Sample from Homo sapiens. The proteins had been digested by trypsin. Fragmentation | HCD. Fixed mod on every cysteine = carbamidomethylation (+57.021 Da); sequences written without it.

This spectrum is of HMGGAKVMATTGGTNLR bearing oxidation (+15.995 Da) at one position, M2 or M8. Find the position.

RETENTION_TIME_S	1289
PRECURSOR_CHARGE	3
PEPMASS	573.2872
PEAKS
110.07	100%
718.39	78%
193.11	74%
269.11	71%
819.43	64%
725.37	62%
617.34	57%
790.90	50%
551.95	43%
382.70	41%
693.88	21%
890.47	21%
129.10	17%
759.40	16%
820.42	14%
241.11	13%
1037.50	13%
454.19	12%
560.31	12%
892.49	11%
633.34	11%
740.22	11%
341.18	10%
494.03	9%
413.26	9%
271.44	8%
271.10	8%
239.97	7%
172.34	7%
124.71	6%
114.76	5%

HMGGAKVM[+15.9949]ATTGGTNLR, modified at M8. ion(s): b2 at 269.11, y15(2+) at 725.37 and y10 at 1037.50 | fits: M8 | does not fit: M2.

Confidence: almost certain
Ions assigned: 560.31 y5; 617.34 y6; 718.39 y7; 819.43 y8; 890.47 y9; 1037.50 y10; 725.37 y15(2+); 790.90 y16(2+); 269.11 b2; 454.19 b5; 341.18 b7(2+); 241.11 a2; 551.95 precursor-CH4SO(3+); 110.07 imm(H)